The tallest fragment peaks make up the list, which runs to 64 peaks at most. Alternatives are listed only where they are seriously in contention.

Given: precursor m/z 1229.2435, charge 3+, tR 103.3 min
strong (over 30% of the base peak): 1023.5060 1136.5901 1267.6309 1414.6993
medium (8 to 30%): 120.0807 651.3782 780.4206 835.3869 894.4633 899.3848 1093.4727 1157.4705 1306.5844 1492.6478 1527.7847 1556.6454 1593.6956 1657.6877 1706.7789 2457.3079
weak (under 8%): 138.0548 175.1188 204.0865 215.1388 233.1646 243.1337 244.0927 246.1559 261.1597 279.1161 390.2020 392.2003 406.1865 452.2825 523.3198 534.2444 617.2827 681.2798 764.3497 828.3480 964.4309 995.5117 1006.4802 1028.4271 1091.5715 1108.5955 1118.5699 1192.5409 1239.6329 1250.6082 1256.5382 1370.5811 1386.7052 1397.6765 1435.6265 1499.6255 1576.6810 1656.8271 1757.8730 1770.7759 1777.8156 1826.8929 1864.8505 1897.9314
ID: (+304.21)-FAQENELMFLETSALTGENVEEAFM(+15.99)QC(+57.02)AR
How sure: confident, 99%
Formula: C152[13C]7H246N38[15N]2O54S3; Precursor error: +0.4 ppm; Intensity explained: 96%; Bonds covered: 27 of 28; Observed mass: 3684.709 Da; Residues whose order the peaks leave open: S13-A14
Explained peaks:
ion	m/z
y1 +R	175.1188
y2 +A	246.1559
y3 +C(+57.02)	406.1865
y4 +Q	534.2444
y5 +M(+15.99)	681.2798
y6 +F	828.3480
y7 +A	899.3848
y8 +E	1028.4271
y9 +E	1157.4705
y10 +V	1256.5382
y11 +N	1370.5811
y12 +E	1499.6255
y13 +G	1556.6454
y14 +T	1657.6877
y15 +L	1770.7759
b1 +(+304.21)-F	452.2825
b2 +A	523.3198
b3 +Q	651.3782
b4 +E	780.4206
b5 +N	894.4633
b6 +E	1023.5060
b7 +L	1136.5901
b8 +M	1267.6309
b9 +F	1414.6993
b10 +L	1527.7847
b11 +E	1656.8271
b12 +T	1757.8730
y5-64	617.2827
y6-64	764.3497
y7-64	835.3869
y8-64	964.4309
y9-64	1093.4727
y10-64	1192.5409
y11-64	1306.5844
y12-64	1435.6265
y13-64	1492.6478
y14-64	1593.6956
y15-64	1706.7789
y16-64	1777.8156
y17-64	1864.8505
b6-17	1006.4802
b7-18	1118.5699
b8-17	1250.6082
b9-17	1397.6765
b13-18	1826.8929
b14-18	1897.9314
a6	995.5117
a7	1108.5955
a8	1239.6329
a9	1386.7052
LT internal	215.1388
FL-28 internal	233.1646
EL internal	243.1337
EN internal	244.0927
FL internal	261.1597
MF internal	279.1161
FLE internal	390.2020
LMF internal	392.2003
immonium F	120.0807

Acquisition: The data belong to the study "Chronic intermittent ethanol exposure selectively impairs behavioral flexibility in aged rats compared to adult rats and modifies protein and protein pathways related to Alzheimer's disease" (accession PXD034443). This sample is of Rattus norvegicus origin. The protease used was trypsin. The mass spectrometer used for acquisition was Q Exactive HF.